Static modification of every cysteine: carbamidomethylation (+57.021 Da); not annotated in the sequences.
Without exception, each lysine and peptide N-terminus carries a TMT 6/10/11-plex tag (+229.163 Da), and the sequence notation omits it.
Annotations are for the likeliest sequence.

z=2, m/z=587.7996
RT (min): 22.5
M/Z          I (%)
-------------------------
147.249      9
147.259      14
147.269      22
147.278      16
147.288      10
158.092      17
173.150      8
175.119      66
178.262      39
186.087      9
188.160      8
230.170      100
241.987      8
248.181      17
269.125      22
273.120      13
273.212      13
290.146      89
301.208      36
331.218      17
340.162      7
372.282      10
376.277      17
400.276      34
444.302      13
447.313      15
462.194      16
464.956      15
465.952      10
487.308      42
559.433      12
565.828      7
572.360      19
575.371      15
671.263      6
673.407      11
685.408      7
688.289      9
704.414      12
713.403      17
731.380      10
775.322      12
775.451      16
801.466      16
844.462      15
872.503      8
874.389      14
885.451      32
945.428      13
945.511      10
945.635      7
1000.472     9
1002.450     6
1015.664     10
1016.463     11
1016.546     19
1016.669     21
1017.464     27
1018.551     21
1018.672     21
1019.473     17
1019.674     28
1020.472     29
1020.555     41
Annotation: y1 +R (175.119); y2 +D (290.146); y4 +GD (462.194); y6 +PE (688.289); y7 +S (775.322); y8 +V (874.389); b1 +A (301.208); b2 +V (400.276); b3 +S (487.308); b5 +PE (713.403); b7 +GD (885.451); b8 +D (1000.472); y1-17 (158.092); y2-17 (273.120); y6-17 (671.263); a1 (273.212); a2 (372.282); a5 (685.408); intact tag (230.170)
Leading candidate: AVSPEGDDR
Estimated probability: 99%
Alternatives: none in contention
PTMs: only the fixed ones; Error: +1.5 ppm; Intensity explained: 44%; Residues whose order the peaks leave open: P4-E5, G6-D7

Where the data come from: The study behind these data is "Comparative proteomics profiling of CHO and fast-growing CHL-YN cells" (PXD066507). Species of origin: Cricetulus griseus. Experimental condition: tmt channels: CHO-K1-IgG cells, CHL-YN-IgG cells, lung tissue (triplicates); fraction: 24. The protein sample was treated with trypsin for digestion. Acquisition details: instrument Orbitrap Fusion Lumos, fragmentation HCD.